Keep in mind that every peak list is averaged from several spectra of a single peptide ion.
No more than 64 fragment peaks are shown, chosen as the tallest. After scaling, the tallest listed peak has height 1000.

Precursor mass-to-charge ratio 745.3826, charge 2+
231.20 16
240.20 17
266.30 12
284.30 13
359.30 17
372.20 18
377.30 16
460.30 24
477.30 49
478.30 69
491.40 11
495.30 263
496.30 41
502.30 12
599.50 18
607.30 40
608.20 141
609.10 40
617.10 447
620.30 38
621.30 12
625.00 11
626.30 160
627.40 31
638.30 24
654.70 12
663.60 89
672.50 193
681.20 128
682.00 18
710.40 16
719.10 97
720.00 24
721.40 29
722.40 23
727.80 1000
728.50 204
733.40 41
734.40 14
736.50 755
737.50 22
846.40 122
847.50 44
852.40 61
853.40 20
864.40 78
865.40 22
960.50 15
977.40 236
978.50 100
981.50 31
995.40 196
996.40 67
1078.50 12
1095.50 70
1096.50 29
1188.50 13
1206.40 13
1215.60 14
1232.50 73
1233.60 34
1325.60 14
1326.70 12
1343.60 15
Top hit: EKHNELLMPNHK
Confidence: 99%
Share of listed intensity explained: 63%; Cleavages seen: 7 of 11; Protein's organism: Gallus gallus; Residues whose order the peaks leave open: P9-K12
Assigned peaks:
precursor-H2O²⁺	736.50
y10²⁺	617.10
y4	495.30
b8-H2O	977.40
b8	995.40
y5	626.30
y5-H2O	608.20
y11²⁺	681.20
b7-H2O	846.40
b8-H2O isotope	978.50
b7	864.40
y10	1232.50
y9	1095.50
y4-NH3	478.30
b8 isotope	996.40
y7	852.40
y4-H2O	477.30
y4 isotope	496.30
b6-H2O	733.40
y5-H2O isotope	609.10
b5-H2O	620.30
y10 isotope	1233.60
y8	981.50
y5 isotope	627.40
y6-H2O	721.40
y9 isotope	1096.50
b5	638.30
b7 isotope	865.40
y7 isotope	853.40
b6-H2O isotope	734.40
b11-H2O	1325.60
b10-H2O	1188.50
b11-H2O isotope	1326.70

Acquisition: The biological source of the sample is Gallus gallus. The fragmentation method was CID. The fragment scans are low resolution (about ±0.5 m/z).